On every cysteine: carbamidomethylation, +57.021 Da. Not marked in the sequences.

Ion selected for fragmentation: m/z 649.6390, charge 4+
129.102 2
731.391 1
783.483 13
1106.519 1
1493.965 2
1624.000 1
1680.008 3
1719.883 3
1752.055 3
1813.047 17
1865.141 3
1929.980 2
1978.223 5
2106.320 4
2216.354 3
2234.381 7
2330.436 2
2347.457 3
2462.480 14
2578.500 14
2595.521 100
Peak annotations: [(731.391, "y6"), (1813.047, "y15"), (783.483, "b7"), (1493.965, "b13"), (1752.055, "b15"), (1865.141, "b16"), (1978.223, "b17"), (2106.320, "b18"), (2234.381, "b19"), (2347.457, "b20"), (2462.480, "b21"), (2216.354, "b19-H2O"), (2330.436, "b20-NH3"), (2595.521, "parent")]
Best match: AKIKARDLRGKKKEELLKQLDD, 90%
PTMs: none; Chemical formula: C113H203N35O34; Precursor mass error: +1.4 ppm; Backbone bonds with an ion: 9 of 21; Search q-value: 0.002; Source protein: Large ribosomal subunit protein uL29 (RPL35, P42766); Measured neutral mass: 2594.527 Da; Order not fixed by the main ion series: A1-D7, L8-K13

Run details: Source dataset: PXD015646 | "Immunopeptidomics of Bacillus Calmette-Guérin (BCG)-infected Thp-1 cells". Sample conditions: organism: Homo sapiens infected with Mycobacterium bovis BCG; strain: THP-1; material: macrophage-like cells (PMA-differentiated); treatment: infection with BCG-GFP; extract: HLA class I-bound peptides (W6/32 immunoprecipitation); fraction: pooled odd HPLC fractions. Protease digestion: not performed. Data acquired on Orbitrap Fusion Lumos.